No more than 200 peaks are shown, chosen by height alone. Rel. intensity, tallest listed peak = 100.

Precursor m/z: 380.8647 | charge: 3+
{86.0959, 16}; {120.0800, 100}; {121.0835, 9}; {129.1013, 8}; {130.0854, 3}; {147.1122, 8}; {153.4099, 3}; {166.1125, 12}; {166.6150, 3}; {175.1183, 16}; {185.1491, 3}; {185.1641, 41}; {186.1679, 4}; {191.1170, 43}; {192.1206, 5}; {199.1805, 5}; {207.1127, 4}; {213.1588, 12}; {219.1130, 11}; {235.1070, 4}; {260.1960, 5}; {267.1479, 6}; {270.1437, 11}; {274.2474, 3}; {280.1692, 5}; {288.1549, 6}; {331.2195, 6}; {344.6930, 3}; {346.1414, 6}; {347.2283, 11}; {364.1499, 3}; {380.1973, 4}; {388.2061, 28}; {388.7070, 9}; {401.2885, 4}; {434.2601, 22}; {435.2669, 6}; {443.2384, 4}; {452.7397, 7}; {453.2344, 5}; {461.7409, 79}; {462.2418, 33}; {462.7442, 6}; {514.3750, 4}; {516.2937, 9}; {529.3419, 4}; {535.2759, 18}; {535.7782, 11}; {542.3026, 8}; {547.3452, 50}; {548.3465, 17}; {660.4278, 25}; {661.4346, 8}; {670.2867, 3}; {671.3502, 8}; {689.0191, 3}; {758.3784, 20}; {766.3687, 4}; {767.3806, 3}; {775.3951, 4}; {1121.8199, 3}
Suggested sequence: AFFSEVERR
P(correct): 99%
Other candidates: n/a
Mods: none; Formula: C51H77N15O15; Precursor mass error: -0.1 ppm; Bond coverage: 7 of 8; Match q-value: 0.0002; Protein: Proliferation-associated protein 2G4 (PA2G4, Q9UQ80); Protein positions: 264-272; Order not fixed by the main ion series: V6-E7
Peak assignments: 120.0800 imm F; 121.0835 imm F isotope; 166.1125 y2^2; 166.6150 y2^2 isotope; 175.1183 y1; 191.1170 a2; 192.1206 a2 isotope; 207.1127 internal-FS-CO; 219.1130 b2; 235.1070 internal-FS; 280.1692 y4^2; 331.2195 y2; 344.6930 y5^2; 346.1414 internal-FSE-H2O; 364.1499 internal-FSE; 388.2061 y6^2; 388.7070 y6^2 isotope; 443.2384 y3-NH3; 452.7397 y7-H2O^2; 461.7409 y7^2; 462.2418 y7^2 isotope; 462.7442 y7^2 2nd isotope; 535.2759 y8^2; 535.7782 y8^2 isotope; 542.3026 y4-NH3; 671.3502 y5-NH3; 758.3784 y6-NH3
Likely co-fragmented peptide: VLISSLK, 2+, precursor 380.25. Ions: 147.1122 y1; 213.1588 b2; 260.1960 y2; 347.2283 y3; 434.2601 y4; 547.3452 y5; 660.4278 y6

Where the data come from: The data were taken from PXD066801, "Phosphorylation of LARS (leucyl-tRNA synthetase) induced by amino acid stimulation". Species of origin: Homo sapiens. Experimental condition: strain: HEK293T; material: cells; genotype: overexpression of FLAG-tagged LARS; extract: anti-FLAG affinity purification, in-gel digest of LARS band. Enzymatic digestion was performed using trypsin. The mass spectrometer was Orbitrap Eclipse.